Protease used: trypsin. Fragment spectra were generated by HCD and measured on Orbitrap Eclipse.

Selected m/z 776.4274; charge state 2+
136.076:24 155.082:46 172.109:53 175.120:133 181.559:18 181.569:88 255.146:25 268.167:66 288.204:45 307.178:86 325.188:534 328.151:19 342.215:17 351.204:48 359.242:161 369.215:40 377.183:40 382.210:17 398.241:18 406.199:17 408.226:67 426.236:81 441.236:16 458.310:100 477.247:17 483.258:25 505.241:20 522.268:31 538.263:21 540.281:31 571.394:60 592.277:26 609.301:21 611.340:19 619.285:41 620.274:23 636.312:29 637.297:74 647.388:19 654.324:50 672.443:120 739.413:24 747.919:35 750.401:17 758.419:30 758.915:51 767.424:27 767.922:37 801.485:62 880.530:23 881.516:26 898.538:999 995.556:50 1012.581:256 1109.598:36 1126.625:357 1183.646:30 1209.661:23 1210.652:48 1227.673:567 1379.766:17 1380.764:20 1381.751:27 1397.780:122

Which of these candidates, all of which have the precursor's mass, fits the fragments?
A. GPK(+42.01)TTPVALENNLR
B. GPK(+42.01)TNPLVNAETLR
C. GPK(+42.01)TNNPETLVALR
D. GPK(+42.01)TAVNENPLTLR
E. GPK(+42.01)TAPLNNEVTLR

C, GPK(+42.01)TNNPETLVALR. Series b and y, matched ions: 10 for A, 12 for B, 18 for C, 10 for D and 9 for E.

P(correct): 0.90
Interpreted peaks: 155.082 -> b2 | 175.120 -> y1 | 268.167 -> int(PK(+42.01)) | 288.204 -> y2 | 307.178 -> b3-H2O | 325.188 -> b3 | 328.151 -> int(PET) | 342.215 -> y3-NH3 | 351.204 -> int(PK(+42.01)T-H2O) | 359.242 -> y3 | 369.215 -> int(PK(+42.01)T) | 398.241 -> a4 | 408.226 -> b4-H2O | 426.236 -> b4 | 441.236 -> int(PETL) | 458.310 -> y4 | 483.258 -> int(PK(+42.01)TN) | 522.268 -> b5-H2O | 540.281 -> b5 | 571.394 -> y5 | 611.340 -> int(PETLVA) | 636.312 -> b6-H2O | 637.297 -> b6-NH3 | 654.324 -> b6 | 672.443 -> y6 | 739.413 -> y13-NH3 2+ | 747.919 -> y13 2+ | 767.424 -> precursor-H2O 2+ | 767.922 -> precursor-NH3 2+ | 801.485 -> y7 | 880.530 -> y8-H2O | 881.516 -> y8-NH3 | 898.538 -> y8 | 995.556 -> y9-NH3 | 1012.581 -> y9 | 1109.598 -> y10-NH3 | 1126.625 -> y10 | 1209.661 -> y11-H2O | 1210.652 -> y11-NH3 | 1227.673 -> y11 | 1379.766 -> y12-H2O | 1380.764 -> y12-NH3 | 1397.780 -> y12